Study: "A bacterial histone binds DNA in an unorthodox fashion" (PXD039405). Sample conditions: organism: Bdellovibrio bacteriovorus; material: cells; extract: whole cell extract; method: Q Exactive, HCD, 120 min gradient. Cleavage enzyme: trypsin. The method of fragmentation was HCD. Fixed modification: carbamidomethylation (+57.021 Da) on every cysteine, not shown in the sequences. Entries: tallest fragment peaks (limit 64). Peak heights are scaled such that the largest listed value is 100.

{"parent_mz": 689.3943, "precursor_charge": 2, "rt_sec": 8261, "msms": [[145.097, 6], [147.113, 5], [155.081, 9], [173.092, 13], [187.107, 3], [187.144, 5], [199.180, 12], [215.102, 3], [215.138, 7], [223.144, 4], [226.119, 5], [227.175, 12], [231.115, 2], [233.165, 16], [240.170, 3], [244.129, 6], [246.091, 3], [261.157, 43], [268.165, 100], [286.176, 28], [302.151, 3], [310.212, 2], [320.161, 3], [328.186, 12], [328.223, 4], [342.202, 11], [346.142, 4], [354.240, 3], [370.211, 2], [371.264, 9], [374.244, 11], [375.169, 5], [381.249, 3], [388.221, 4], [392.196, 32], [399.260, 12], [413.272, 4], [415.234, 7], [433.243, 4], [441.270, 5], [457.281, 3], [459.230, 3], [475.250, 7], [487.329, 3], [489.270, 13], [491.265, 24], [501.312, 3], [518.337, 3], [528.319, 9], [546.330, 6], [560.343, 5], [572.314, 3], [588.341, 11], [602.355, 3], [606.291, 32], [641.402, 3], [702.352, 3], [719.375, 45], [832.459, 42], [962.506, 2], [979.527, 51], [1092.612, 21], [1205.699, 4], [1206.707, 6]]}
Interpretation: ATLLFILDVMNK (prob. 0.99)
Error: +0.2 ppm | Matched intensity: 87% | Backbone bonds with an ion: 10 of 11 | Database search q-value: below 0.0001 | Protein match: diguanylate cyclase (B9G79_11600, A0A1Z3N9L6) | Location: 36-47 | Precursor neutral mass: 1376.774 Da | Stretches of unproven order: A1-T2
Matched peaks: y1 147.113; y2 261.157; y3 392.196; y4 491.265; y5 606.291; y6 719.375; y7 832.459; y8 979.527; y9 1092.612; y10 1205.699; b2 173.092; b3 286.176; b4 399.260; b5 546.330; y2-NH3 244.129; y3-NH3 375.169; y6-NH3 702.352; y8-NH3 962.506; b2-H2O 155.081; b3-H2O 268.165; b4-H2O 381.249; b5-H2O 528.319; b6-H2O 641.402; a2 145.097; a4 371.264; a5 518.337; internal DV-CO 187.107; internal TL-CO 187.144; internal LL-CO 199.180; internal DV 215.102; internal TL 215.138; internal LL 227.175; internal VM 231.115; internal MN 246.091; internal TLL-H2O 310.212; internal LDV 328.186; internal TLL 328.223; internal ILD 342.202; internal DVM 346.142; internal LLF 374.244; internal ILDV 441.270; internal LDVM 459.230; internal LLFI 487.329; internal FILD 489.270; y10 iso1 1206.707